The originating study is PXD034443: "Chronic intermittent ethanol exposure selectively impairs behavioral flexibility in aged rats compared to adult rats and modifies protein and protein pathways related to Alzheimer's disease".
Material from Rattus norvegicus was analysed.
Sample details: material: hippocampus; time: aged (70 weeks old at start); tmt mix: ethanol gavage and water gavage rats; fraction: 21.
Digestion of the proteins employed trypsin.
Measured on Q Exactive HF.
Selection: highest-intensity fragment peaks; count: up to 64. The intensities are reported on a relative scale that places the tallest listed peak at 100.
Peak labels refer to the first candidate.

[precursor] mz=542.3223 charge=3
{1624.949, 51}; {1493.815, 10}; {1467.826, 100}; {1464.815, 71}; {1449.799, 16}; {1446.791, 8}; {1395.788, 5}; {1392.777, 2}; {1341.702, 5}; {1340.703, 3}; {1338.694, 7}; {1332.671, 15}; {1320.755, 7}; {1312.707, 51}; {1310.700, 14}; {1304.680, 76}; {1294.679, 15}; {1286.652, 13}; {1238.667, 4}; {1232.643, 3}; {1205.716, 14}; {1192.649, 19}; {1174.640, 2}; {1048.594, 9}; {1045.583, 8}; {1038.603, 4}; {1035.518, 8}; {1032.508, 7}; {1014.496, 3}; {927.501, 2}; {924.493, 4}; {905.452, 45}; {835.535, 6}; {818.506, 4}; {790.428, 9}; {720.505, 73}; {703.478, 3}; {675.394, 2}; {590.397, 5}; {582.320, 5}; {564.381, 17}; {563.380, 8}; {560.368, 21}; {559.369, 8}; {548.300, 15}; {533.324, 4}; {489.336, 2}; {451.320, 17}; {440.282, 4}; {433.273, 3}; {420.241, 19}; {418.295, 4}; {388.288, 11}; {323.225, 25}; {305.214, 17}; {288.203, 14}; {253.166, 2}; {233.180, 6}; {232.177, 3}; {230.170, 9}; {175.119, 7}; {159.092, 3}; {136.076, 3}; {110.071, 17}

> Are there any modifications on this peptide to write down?
Reportable modification: yes; a TMTpro tag on the N-terminus and a TMTpro tag on K8.

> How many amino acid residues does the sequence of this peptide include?
Residue count: 8.

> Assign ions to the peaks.
whole tag 305.214, b_1+ 420.241, y_1+ 451.320, b_2+ 548.300, y_2-NH3+ 590.397, y_3-NH3+ 703.478, y_3+ 720.505, b_4+ 790.428, y_4-NH3+ 818.506, y_4+ 835.535, b_5+ 905.452, b_7+ 1174.640, y_7+ 1205.716, prec+ 1624.949

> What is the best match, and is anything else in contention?
[TMTpro]-DQLEDLRK[TMTpro]
Estimated probability: 0.98